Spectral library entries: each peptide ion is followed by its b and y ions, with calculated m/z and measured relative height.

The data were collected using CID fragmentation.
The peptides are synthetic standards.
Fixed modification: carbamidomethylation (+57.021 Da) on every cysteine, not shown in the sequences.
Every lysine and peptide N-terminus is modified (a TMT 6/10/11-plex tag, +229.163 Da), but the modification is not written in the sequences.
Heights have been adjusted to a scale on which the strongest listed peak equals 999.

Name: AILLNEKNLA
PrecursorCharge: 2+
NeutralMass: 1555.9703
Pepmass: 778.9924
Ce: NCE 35
#Peak m/z;Intensity;ion
301.207;360;b1
414.291;589;b2
527.375;609;b3
620.905;330;b7(2+)
628.892;60;y9(2+)
640.460;360;b4
674.440;370;y4
677.927;999;b8(2+)
734.469;849;b9(2+)
754.502;170;b5
803.482;180;y5
883.545;340;b6
917.525;609;y6
1030.609;619;y7
1143.693;609;y8
1240.803;30;b7
1256.778;310;y9

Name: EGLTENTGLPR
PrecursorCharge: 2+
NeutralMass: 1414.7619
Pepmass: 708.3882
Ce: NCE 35
#Peak m/z;Intensity;ion
272.172;155;y2
359.213;416;b1
385.256;48;y3
416.234;274;b2
442.277;166;y4
500.775;12;y9(2+)
529.318;488;b3
543.325;131;y5
630.366;297;b4
657.368;880;y6
759.409;654;b5
786.410;214;y7
873.452;262;b6
887.458;606;y8
974.499;143;b7
1000.542;190;y9
1031.521;642;b8
1057.564;999;y10
1144.605;999;b9
1241.657;131;b10

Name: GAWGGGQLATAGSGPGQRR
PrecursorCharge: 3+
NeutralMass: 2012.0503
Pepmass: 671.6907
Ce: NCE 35
#Peak m/z;Intensity;ion
230.143;90;y3(2+)
287.192;90;b1
307.180;80;y5(2+)
331.220;30;y2
335.691;90;y6(2+)
358.229;320;b2
379.207;30;y7(2+)
407.718;40;y8(2+)
443.236;70;y9(2+)
459.279;10;y3
493.760;60;y10(2+)
516.300;70;y4
529.279;70;y11(2+)
544.308;230;b3
585.821;70;y12(2+)
601.330;220;b4
613.353;70;y5
649.850;100;y13(2+)
658.351;250;b5
678.361;30;y14(2+)
706.871;80;y15(2+)
715.372;160;b6
735.382;290;y16(2+)
757.406;30;y7
814.428;80;y8
828.422;460;y17(2+)
843.431;999;b7
863.940;200;y18(2+)
885.465;50;y9
919.977;709;b18(2+)
956.515;210;b8
986.513;50;y10
1027.552;140;b9
1057.550;20;y11
1128.600;40;b10
1199.637;20;b11
1256.658;20;b12
1343.691;30;b13
1400.712;20;b14

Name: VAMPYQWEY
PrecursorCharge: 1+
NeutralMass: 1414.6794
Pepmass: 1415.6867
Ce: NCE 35
#Peak m/z;Intensity;ion
400.276;70;b2
531.316;450;b3
625.262;10;y4
628.369;30;b4
791.432;180;b5
885.378;300;y6
919.491;609;b6
1016.418;110;y7
1087.455;60;y8
1105.570;460;b7
1234.613;999;b8

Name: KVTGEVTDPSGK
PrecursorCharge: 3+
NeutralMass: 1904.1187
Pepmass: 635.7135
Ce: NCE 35
#Peak m/z;Intensity;ion
294.218;20;b1(2+)
309.195;60;y4(2+)
343.752;20;b2(2+)
366.708;10;y5(2+)
376.276;30;y1
394.276;40;b3(2+)
422.786;20;b4(2+)
433.297;60;y2
487.308;370;b5(2+)
520.329;90;y3
536.842;250;b6(2+)
587.428;220;b1
610.322;10;y10(2+)
617.382;999;y4
644.879;779;b8(2+)
686.497;10;b2
693.406;20;b9(2+)
732.409;80;y5
736.922;20;b10(2+)
787.544;10;b3
833.457;90;y6
932.525;30;y7
973.608;30;b5
1072.677;20;b6
1173.724;20;b7
1288.751;50;b8

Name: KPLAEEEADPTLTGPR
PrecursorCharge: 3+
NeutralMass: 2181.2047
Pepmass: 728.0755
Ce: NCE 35
#Peak m/z;Intensity;ion
294.218;50;b1(2+)
329.193;30;y3
342.744;10;b2(2+)
371.216;20;y7(2+)
399.286;60;b3(2+)
430.241;40;y4
434.805;100;b4(2+)
499.326;200;b5(2+)
543.325;40;y5
563.847;270;b6(2+)
587.428;170;b1
628.369;430;b7(2+)
644.373;30;y6
663.887;290;b8(2+)
684.481;60;b2
693.331;20;y13(2+)
721.401;599;b9(2+)
741.425;999;y7
797.565;20;b3
798.399;50;y15(2+)
820.451;30;b11(2+)
856.452;130;y8
868.602;40;b4
876.993;30;b12(2+)
927.489;130;y9
997.645;20;b5
1004.554;50;b15(2+)
1056.532;50;y10
1126.687;20;b6
1185.575;40;y11
1314.617;30;y12
1385.654;20;y13
1441.794;30;b9
1595.791;40;y15

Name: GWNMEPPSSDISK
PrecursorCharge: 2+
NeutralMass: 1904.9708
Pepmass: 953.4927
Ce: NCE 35
#Peak m/z;Intensity;ion
287.192;10;b1
376.276;40;y1
463.308;70;y2
473.271;50;b2
530.298;20;y8(2+)
576.392;220;y3
587.314;130;b3
691.419;50;y4
717.361;10;y11(2+)
718.354;160;b4
778.451;30;y5
847.397;939;b5
865.483;60;y6
944.450;80;b6
962.536;60;y7
1041.503;60;b7
1059.588;999;y8
1128.535;20;b8
1188.631;50;y9
1215.567;10;b9
1319.671;40;y10
1330.594;150;b10
1433.714;40;y11
1443.678;30;b11
1530.710;20;b12
1619.794;10;y12

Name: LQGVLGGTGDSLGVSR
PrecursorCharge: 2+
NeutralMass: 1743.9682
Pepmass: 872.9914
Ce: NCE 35
#Peak m/z;Intensity;ion
343.254;120;b1
418.241;30;y4
471.313;140;b2
528.334;170;b3
531.325;30;y5
618.357;999;y6
627.403;340;b4
701.868;10;y15(2+)
733.384;30;y7
740.487;290;b5
790.405;60;y8
797.508;110;b6
854.530;110;b7
891.453;30;y9
948.474;90;y10
955.577;60;b8
1005.496;330;y11
1012.599;30;b9
1118.580;300;y12
1127.626;749;b10
1214.658;30;b11
1217.648;50;y13
1274.670;190;y14
1327.742;40;b12
1384.763;70;b13
1402.729;130;y15
1483.832;50;b14
1570.864;40;b15

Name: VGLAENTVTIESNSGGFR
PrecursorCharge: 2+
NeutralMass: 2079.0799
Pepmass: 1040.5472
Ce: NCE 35
#Peak m/z;Intensity;ion
329.239;270;b1
379.209;20;y3
386.260;400;b2
436.230;20;y4
499.344;679;b3
523.262;120;y5
570.381;450;b4
637.305;90;y6
699.424;490;b5
724.337;869;y7
813.467;380;b6
853.380;509;y8
876.432;30;y17(2+)
914.514;460;b7
966.464;260;y9
1013.583;739;b8
1067.512;999;y10
1114.631;330;b9
1166.580;430;y11
1227.715;250;b10
1267.628;360;y12
1356.757;539;b11
1381.671;669;y13
1443.789;80;b12
1510.713;430;y14
1557.832;130;b13
1581.750;440;y15
1644.864;40;b14
1694.834;140;y16
1701.886;40;b15
1751.856;589;y17
1758.907;20;b16
1905.976;90;b17

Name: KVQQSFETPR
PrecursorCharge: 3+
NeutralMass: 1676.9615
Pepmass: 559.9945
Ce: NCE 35
#Peak m/z;Intensity;ion
175.119;40;y1
272.172;50;y2
294.218;120;b1(2+)
343.752;130;b2(2+)
373.219;310;y3
407.781;220;b3(2+)
471.810;20;b4(2+)
502.262;50;y4
515.326;20;b5(2+)
546.278;999;y9(2+)
587.428;40;b1
588.861;180;b6(2+)
649.330;70;y5
653.382;779;b7(2+)
686.497;40;b2
703.906;320;b8(2+)
736.362;120;y6
752.432;60;b9(2+)
814.555;20;b3
864.421;70;y7
992.480;60;y8
1091.548;30;y9

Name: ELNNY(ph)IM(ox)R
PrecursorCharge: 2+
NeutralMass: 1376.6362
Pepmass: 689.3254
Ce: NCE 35
#Peak m/z;Intensity;ion
322.154;60;y2
359.213;839;b1
435.238;70;y3
472.297;999;b2
510.223;40;y7(2+)
586.340;390;b3
678.268;90;y4
700.383;250;b4
792.311;210;y5
906.354;549;y6
943.412;380;b5
1019.438;709;y7
1056.496;679;b6
1203.532;440;b7